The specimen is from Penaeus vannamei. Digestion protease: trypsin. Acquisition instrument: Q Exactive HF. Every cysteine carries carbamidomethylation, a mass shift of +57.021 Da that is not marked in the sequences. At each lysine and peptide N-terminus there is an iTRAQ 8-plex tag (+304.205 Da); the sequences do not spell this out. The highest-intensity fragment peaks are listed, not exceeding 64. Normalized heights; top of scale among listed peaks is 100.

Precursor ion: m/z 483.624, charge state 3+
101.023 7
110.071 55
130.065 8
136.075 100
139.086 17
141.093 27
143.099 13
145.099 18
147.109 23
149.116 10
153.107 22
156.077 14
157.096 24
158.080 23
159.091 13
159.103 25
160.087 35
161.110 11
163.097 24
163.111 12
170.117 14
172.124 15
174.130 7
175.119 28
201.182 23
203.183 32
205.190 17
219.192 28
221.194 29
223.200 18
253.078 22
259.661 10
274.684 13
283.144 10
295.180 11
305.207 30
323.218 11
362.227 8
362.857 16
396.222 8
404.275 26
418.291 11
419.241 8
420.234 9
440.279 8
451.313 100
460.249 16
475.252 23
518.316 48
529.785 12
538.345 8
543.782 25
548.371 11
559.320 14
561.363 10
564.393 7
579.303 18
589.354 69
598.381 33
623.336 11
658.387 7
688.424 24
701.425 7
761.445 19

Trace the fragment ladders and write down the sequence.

From precursor m/z 483.624 and charge 3+, the neutral mass comes to 1447.850 Da.

y ladder from the C-terminus, baseline water + proton = 19.018:
y1 451.313: +432.295 = K(+304.21)
y2 598.381: +147.068 = F
y3 761.445: +163.064 = Y
Subtracting the last y ion from MH+: 687.41 = residues left unassigned

b series, reading in from the N-terminus, initial value a proton (1.007):
b1 404.275: +403.268 = V with the terminal +304.21
b2 518.316: +114.041 = N
b3 589.354: +71.038 = A
b4 688.424: +99.070 = V
From the last b ion to the whole peptide (MH+, less water): 742.42 = residues left unassigned

Peptide: VNAVYFK | calculated mass: 1447.865 Da.

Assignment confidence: 0.99
Peaks accounted for: 136.075 is Y immonium, 305.207 is tag ion, 404.275 is b1, 451.313 is y1, 518.316 is b2, 561.363 is a3, 589.354 is b3, 598.381 is y2, 688.424 is b4, 761.445 is y3